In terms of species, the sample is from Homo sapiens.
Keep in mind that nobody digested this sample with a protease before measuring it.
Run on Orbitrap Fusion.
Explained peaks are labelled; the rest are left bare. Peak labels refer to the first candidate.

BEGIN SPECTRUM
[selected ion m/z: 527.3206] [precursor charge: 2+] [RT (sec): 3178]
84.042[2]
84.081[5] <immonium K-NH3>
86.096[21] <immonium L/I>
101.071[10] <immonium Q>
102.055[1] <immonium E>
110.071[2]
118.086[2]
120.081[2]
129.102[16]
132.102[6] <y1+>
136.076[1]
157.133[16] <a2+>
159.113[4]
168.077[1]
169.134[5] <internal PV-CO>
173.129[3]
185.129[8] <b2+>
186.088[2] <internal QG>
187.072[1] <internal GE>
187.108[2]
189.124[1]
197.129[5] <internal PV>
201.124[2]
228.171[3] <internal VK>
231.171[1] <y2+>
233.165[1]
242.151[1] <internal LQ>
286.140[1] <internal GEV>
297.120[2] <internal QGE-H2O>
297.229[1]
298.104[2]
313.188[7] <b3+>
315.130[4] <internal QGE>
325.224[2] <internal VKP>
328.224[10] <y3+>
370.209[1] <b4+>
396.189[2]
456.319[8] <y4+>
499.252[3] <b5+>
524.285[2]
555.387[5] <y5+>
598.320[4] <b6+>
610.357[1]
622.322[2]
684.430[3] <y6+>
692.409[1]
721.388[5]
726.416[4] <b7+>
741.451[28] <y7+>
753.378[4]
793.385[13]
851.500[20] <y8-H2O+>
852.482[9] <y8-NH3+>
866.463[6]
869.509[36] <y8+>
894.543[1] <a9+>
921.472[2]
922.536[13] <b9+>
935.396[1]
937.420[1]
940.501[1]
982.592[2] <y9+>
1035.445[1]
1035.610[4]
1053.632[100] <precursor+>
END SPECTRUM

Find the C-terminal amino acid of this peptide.
Residue: leucine or isoleucine (L/I).

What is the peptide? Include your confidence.
ALQGEVKPVL (0.99)